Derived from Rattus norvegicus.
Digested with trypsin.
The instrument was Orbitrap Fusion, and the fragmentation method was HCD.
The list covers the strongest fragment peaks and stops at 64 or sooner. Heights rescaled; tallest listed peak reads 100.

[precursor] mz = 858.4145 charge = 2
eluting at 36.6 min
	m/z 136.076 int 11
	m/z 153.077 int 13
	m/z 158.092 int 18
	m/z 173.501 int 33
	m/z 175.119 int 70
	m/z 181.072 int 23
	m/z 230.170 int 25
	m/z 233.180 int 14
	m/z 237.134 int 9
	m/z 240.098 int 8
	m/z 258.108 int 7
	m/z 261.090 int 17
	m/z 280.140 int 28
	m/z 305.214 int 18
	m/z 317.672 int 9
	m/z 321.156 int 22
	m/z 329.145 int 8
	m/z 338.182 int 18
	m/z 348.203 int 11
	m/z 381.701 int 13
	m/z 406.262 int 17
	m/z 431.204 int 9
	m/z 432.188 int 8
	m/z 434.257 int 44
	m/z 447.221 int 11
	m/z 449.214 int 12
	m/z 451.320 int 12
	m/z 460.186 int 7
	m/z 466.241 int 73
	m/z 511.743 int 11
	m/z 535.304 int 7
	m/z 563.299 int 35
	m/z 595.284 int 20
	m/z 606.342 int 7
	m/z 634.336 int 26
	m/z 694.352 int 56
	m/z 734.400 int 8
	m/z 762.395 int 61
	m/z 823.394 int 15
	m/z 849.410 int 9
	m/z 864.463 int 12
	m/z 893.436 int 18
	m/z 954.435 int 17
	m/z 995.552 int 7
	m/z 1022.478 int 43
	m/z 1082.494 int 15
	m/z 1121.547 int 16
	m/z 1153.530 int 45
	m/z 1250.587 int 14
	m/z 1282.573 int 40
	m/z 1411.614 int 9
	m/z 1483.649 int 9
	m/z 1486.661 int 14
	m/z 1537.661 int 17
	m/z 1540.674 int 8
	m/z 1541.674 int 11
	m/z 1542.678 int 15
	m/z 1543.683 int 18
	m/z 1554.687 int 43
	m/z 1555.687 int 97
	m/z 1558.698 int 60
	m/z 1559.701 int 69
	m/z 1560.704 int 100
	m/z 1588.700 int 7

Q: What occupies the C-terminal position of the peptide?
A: Arginine, R.

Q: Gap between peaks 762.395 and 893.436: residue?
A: A difference of 131.041 is observed; it matches methionine (M), residue mass 131.040.

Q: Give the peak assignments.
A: 175.119 (y1 +R), 338.182 (y2 +Y), 466.241 (y3 +Q), 595.284 (y4 +E), 694.352 (y5 +V), 823.394 (y6 +E), 954.435 (y7 +M), 1082.494 (y8 +Q), 1153.530 (y9 +A), 1282.573 (y10 +E), 434.257 (b1 +[TMTpro]-E), 563.299 (b2 +E), 634.336 (b3 +A), 762.395 (b4 +Q), 893.436 (b5 +M), 1022.478 (b6 +E), 1121.547 (b7 +V), 1250.587 (b8 +E), 158.092 (y1-NH3), 321.156 (y2-NH3), 449.214 (y3-NH3), 406.262 (a1), 535.304 (a2), 606.342 (a3), 734.400 (a4), 849.410 (p-H2O 2+), 240.098 (internal-EQ-H2O), 258.108 (internal-EQ), 261.090 (internal-ME), 329.145 (internal-EAQ), 460.186 (internal-EAQM), 136.076 (imm(Y)), 305.214 (cleaved tag)

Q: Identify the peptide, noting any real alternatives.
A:
1) [TMTpro]-EEAQMEVEQYR	high, 99%

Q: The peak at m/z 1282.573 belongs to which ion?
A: The m/z 1282.573 peak is y10, meaning the last 10 residues (EAQMEVEQYR), charge 1+.

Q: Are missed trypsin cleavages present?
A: Count: 0.

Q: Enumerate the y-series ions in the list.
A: y1, y2, y3, y4, y5, y6, y7, y8, y9 and y10.